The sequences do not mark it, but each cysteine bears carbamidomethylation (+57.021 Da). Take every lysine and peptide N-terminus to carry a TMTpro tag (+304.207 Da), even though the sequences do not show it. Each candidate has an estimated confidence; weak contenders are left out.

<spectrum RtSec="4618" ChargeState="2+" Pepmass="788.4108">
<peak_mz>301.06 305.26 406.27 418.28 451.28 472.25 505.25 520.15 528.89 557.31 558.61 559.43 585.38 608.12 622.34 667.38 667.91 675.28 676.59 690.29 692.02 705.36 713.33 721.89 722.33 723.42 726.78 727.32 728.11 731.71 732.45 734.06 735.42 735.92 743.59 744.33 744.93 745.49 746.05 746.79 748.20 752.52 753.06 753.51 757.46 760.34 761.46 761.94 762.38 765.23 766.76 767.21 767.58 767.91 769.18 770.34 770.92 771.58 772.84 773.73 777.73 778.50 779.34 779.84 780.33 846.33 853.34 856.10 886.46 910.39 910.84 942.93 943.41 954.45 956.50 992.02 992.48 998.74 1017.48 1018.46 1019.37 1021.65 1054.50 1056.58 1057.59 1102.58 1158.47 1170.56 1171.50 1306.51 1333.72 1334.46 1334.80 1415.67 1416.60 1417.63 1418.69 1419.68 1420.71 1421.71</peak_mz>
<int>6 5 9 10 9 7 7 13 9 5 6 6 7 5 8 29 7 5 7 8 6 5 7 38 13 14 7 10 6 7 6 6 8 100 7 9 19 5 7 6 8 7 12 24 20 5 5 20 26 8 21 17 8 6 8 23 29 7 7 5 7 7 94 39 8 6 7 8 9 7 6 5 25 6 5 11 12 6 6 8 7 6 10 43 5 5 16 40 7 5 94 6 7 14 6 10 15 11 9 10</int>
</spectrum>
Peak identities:
406.27 y3
418.28 b1
520.15 y4
622.34 b3
690.29 y6
705.36 b4-H2O
723.42 b4
735.92 b10²⁺
779.34 precursor-H2O²⁺
853.34 y7
886.46 b5
943.41 b6
954.45 y8
1056.58 b7
1057.59 b7 M+1
1158.47 y10
1170.56 b8
1171.50 b8 M+1
1333.72 b9
Rank 1: IGFTYGINYHS, 99%
Theoretical neutral mass: 1574.8054 Da
Matched intensity: 39%
Cleavages seen: 9 of 10
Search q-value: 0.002
From protein: Zinc carboxypeptidase (KY5_1872c, A0A291Q522)
Location: 310-320
Taxon: Streptomyces formicae
Neutral mass: 1574.807 Da
Specificity: one end was not made by the enzyme

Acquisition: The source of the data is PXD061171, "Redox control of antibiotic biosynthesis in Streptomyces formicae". Origin (species): Streptomyces formicae. Digested with trypsin. Precursors were fragmented using CID; instrument: Orbitrap Eclipse. Low-resolution MS/MS; allow 0.5 m/z on fragment masses.